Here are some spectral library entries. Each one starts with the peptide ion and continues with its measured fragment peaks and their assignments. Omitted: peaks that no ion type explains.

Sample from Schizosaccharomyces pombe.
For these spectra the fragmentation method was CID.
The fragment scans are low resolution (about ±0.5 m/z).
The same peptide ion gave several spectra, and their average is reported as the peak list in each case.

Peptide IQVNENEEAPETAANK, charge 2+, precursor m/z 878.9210
332.30 55 y3
341.10 34 b3
403.30 58 y4
504.40 95 y5
567.40 34 b5-NH3
584.40 62 b5
585.30 30 b5 isotope
633.40 32 y6
681.20 47 b6-NH3
712.40 65 y7-H2O
713.30 69 y7-NH3
730.40 999 y7
731.30 193 y7 isotope
784.30 38 y8-NH3
801.50 385 y8
802.40 84 y8 isotope
912.50 48 y9-H2O
930.50 222 y9
931.50 55 y9 isotope
939.40 89 b8-NH3
956.30 78 b8
1010.50 191 b9-NH3
1027.40 241 b9
1028.50 99 b9 isotope
1041.50 34 y10-H2O
1059.50 146 y10
1060.50 39 y10 isotope
1173.50 206 y11
1174.50 79 y11 isotope
1253.60 47 b11
1302.60 82 y12
1303.60 31 y12 isotope
1354.60 43 b12
1416.50 206 y13
1417.60 86 y13 isotope
1425.50 79 b13
1426.70 35 b13 isotope
1496.60 58 b14
1515.70 202 y14
1516.70 90 y14 isotope
1610.70 39 b15
Assignment confidence: very high, 99%

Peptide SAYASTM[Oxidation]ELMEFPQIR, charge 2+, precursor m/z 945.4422
513.30 934 y4
514.40 193 y4 isotope
643.20 18 y5-NH3
660.30 653 y5
785.00 55 y13++
789.50 257 y6
866.40 77 y14++
920.50 211 y7
921.40 65 y7 isotope
1033.60 67 y8
1101.10 195 b10
1102.20 78 b10 isotope
1162.60 39 y9
1163.50 34 y9 isotope
1212.20 236 b11-H2O
1230.10 529 b11
1231.10 262 b11 isotope
1309.50 61 y10
1377.20 999 b12
1378.20 508 b12 isotope
1410.50 50 y11
1715.60 210 b15
1716.60 56 b15 isotope
Assignment confidence: very high, 99%

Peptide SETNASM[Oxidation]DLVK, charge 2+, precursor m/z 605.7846
217.20 39 b2
246.20 23 y2
474.20 50 y4
497.90 239 y9++
503.30 72 b5
504.10 17 b5 isotope
590.30 26 b6
596.80 999 precursor-H2O++
621.40 32 y5
708.30 242 y6
779.40 89 y7
780.50 29 y7 isotope
893.30 93 y8
994.50 113 y9
995.60 32 y9 isotope
1046.30 29 b10-H2O
1047.50 41 b10-NH3
1064.30 65 b10
1065.40 24 b10 isotope
Assignment confidence: very high, 99%

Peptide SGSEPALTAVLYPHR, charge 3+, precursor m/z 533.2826
343.10 109 b4-H2O or y5++
361.20 39 b4
409.30 137 y3
410.40 17 y3 isotope
413.40 167 y11+++
440.30 24 b5-H2O
448.40 31 b10-H2O++
485.40 29 y13+++
504.90 37 b11-H2O++
571.10 26 y10++
572.30 167 y4
573.40 31 y4 isotope
619.60 999 y11++
684.10 167 y12++
685.40 79 y5
686.40 19 y5 isotope
727.60 348 y13++
756.20 40 y14++
796.40 36 b9-H2O
797.50 10 b9-H2O isotope
895.50 41 b10-H2O
896.40 16 b10-H2O isotope
1008.50 27 b11-H2O
Assignment confidence: very high, 99%